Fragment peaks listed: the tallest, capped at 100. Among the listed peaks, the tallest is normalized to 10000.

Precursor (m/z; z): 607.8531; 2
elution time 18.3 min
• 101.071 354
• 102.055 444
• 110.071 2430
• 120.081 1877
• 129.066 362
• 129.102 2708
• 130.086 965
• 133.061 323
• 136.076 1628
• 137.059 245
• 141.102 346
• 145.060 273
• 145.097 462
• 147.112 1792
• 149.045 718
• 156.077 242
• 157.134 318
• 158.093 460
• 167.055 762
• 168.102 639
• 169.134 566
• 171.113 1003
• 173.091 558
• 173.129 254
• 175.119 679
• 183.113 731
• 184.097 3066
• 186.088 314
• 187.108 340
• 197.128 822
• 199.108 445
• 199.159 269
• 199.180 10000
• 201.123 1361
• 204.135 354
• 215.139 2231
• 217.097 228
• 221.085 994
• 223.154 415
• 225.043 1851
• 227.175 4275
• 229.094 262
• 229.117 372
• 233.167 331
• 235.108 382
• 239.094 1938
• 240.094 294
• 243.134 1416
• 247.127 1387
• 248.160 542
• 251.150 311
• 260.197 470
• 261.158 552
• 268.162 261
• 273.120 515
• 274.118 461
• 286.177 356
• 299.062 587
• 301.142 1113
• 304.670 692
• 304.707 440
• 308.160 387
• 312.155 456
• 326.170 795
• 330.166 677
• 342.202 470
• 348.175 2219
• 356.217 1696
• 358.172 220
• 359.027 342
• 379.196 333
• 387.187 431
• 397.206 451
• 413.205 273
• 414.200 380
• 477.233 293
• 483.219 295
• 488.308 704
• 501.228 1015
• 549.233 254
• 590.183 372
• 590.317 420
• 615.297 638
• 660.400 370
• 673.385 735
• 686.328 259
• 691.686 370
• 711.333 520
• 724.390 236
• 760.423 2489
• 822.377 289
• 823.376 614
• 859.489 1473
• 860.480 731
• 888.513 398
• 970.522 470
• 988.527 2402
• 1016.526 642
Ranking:
- IIEVSGQK[+100.0160]IK, probability 0.99
Theoretical neutral mass: 1213.6918 Da
Mass error: -0.1 ppm
Matched intensity: 39%
Bonds covered: 7 of 9
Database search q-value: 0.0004
Protein: Ras-related protein Rab-14 (Rab14, Q91V41)
Residues: 52-61
Neutral mass: 1213.692 Da
Order not shown by the fragments: G6-Q7
Assignments: 147.112 [y(1)], 260.197 [y(2)], 488.308 [y(3)], 673.385 [y(5)], 760.423 [y(6)], 859.489 [y(7)], 988.527 [y(8)], 227.175 [b(2)], 356.217 [b(3)], 129.102 [y(1)-H2O], 130.086 [y(1)-NH3], 970.522 [y(8)-H2O], 199.180 [a(2)], 273.120 [internal-SGQ], 342.202 [internal-IEV], 414.200 [internal-GQK[+100.0160]], 501.228 [internal-SGQK[+100.0160]], 101.071 [imm(Q)], 102.055 [imm(E)]

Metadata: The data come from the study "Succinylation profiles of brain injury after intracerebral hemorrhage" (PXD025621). Sample: Mus musculus. Experimental condition: strain: C57BL/6; material: brain tissue; treatment: sham (saline injection); time: 3 days after surgery; extract: succinyllysine-enriched peptides. Proteins were cut into peptides with trypsin. Acquisition: HCD on Q Exactive HF.